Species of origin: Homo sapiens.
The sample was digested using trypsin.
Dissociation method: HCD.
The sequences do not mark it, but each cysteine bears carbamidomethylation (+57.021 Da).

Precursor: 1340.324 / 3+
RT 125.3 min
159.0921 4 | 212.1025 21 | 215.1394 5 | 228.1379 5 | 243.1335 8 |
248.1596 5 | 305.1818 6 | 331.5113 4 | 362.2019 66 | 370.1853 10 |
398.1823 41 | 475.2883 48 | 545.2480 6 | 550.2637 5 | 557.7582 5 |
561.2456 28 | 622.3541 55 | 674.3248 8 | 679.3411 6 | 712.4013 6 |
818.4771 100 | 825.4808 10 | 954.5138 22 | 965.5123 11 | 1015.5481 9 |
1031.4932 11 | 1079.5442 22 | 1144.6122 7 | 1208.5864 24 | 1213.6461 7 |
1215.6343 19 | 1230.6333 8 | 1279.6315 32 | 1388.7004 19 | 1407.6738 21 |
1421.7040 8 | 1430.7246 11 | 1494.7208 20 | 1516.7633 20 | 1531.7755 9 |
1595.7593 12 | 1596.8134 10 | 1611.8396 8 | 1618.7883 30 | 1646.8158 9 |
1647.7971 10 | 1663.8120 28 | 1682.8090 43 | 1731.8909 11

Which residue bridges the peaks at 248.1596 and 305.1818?
A gap of 57.0222 fits glycine (G), residue mass 57.0215.

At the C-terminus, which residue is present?
K, that is, lysine.

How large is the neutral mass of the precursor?
From (m/z − 1.00728) × 3 we get 4017.950 Da.

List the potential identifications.
IEINNKLEFESAQFPNWYISTSQAENM[+15.9949]PVFLGGTK
Reliability: 99%

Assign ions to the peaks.
y2 at 248.1596, y3 at 305.1818, y4 at 362.2019, y5 at 475.2883, y6 at 622.3541, y8 at 818.4771, y9 at 965.5123, y10 at 1079.5442, y11 at 1208.5864, y12 at 1279.6315, y13 at 1407.6738, y14 at 1494.7208, y15 at 1595.7593, y16 at 1682.8090, b2 at 243.1335, b6 at 712.4013, b7 at 825.4808, b8 at 954.5138, b10 at 1230.6333, b12 at 1388.7004, b13 at 1516.7633, b14 at 1663.8120, y10-CH4SO at 1015.5481, y12-CH4SO at 1215.6343, y14-CH4SO at 1430.7246, y15-CH4SO at 1531.7755, y17-CH4SO at 1731.8909, b14-NH3 at 1646.8158, a2 at 215.1394, internal PN at 212.1025, internal PNW at 398.1823, internal FPNW at 545.2480, internal WYIS at 550.2637, internal PNWY at 561.2456, internal PNWYI at 674.3248, W immonium at 159.0921